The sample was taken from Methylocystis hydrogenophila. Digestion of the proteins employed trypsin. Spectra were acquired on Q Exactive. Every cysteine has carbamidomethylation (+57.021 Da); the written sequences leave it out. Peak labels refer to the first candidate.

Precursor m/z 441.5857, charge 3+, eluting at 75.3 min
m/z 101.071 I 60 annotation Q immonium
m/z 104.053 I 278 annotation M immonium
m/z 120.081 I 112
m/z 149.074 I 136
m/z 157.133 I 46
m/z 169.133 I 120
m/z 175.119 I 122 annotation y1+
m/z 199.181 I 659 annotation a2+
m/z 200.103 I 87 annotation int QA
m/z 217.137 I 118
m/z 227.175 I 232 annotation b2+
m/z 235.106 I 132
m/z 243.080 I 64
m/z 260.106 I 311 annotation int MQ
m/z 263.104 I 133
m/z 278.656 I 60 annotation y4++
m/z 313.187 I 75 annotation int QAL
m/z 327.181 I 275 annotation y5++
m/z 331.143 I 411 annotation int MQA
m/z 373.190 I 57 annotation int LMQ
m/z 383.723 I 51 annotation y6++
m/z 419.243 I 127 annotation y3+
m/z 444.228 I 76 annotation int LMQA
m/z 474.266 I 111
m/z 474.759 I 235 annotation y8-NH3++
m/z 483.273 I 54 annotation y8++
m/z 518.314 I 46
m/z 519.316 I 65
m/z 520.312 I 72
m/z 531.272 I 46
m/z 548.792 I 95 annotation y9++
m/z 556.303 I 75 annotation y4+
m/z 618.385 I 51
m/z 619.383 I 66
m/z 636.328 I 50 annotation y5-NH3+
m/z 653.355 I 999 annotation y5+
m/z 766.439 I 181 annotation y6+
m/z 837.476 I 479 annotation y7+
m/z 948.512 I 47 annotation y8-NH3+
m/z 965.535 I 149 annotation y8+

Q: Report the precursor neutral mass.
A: With 1.00728 as the proton mass, (m/z − 1.00728) × 3 = 1321.735 Da.

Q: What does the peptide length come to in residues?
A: Peptide length = 11 residues.

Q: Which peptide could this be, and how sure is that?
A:
* ILMQALPHMLR	99%

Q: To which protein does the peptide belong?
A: Acetylglutamate kinase (argB, A0A3G8M0Z5, Methylocystis rosea), residues 14 to 24.

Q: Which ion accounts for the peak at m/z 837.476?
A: The signal at m/z 837.476 is annotated y7+: the last 7 residues (ALPHMLR), charge 1+.